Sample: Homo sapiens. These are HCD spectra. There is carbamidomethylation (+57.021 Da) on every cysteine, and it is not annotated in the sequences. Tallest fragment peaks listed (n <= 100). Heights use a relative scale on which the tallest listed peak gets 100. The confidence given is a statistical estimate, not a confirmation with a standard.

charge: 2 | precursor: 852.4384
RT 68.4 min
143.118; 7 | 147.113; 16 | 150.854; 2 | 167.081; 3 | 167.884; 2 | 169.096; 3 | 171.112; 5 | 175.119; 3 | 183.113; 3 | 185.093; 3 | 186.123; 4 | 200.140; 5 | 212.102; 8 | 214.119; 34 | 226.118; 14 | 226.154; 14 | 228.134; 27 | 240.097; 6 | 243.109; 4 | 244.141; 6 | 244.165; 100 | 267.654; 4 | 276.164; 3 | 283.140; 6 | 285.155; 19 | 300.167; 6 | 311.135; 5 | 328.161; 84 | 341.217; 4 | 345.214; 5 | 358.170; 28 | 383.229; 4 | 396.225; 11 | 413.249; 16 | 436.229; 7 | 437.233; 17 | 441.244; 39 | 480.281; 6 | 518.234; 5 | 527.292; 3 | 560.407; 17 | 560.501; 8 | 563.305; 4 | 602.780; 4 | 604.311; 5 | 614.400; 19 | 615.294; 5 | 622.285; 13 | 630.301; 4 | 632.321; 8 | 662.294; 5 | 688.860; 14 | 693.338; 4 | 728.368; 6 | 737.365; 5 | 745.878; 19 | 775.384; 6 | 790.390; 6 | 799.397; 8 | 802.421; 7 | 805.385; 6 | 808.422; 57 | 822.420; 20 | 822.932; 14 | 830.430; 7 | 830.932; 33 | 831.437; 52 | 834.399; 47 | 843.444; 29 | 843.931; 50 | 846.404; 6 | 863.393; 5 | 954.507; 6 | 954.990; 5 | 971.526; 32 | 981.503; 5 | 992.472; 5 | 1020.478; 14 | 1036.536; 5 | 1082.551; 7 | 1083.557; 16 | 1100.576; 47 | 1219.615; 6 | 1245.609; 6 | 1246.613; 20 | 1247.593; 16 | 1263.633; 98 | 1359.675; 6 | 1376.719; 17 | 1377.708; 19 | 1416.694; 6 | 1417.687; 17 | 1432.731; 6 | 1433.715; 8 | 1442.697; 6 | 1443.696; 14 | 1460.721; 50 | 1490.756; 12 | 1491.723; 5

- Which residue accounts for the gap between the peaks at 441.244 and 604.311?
  The difference is 163.067, which corresponds to tyrosine (Y), residue mass 163.063.

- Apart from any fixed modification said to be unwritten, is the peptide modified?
  Yes (carbamylation on the N-terminus).

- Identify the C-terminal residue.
  That is lysine (K).

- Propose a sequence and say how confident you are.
  - [Carbamyl]-GLNIYEQNDRLTPK	0.99

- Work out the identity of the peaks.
  147.113 [y1], 186.123 [a2], 200.140 [internal-LN-CO], 214.119 [b2], 226.154 [y2-H2O], 228.134 [internal-LN], 243.109 [internal-QN], 244.165 [y2], 300.167 [a3], 311.135 [b3-NH3], 328.161 [b3], 341.217 [internal-LNI], 345.214 [y3], 413.249 [a4], 441.244 [b4], 604.311 [b5], 614.400 [y5], 632.321 [y10^2], 688.860 [y11^2], 737.365 [y12-NH3^2], 745.878 [y12^2], 802.421 [y13^2], 843.444 [prec-H2O^2], 843.931 [prec-NH3^2], 954.507 [y8-NH3], 971.526 [y8], 1082.551 [y9-H2O], 1083.557 [y9-NH3], 1100.576 [y9], 1245.609 [y10-H2O], 1246.613 [y10-NH3], 1263.633 [y10], 1359.675 [b11], 1376.719 [y11], 1442.697 [b12-H2O], 1443.696 [b12-NH3], 1460.721 [b12], 1490.756 [y12]

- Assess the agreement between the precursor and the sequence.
  The calculated m/z comes out at 852.4392, for an error of -0.9 ppm.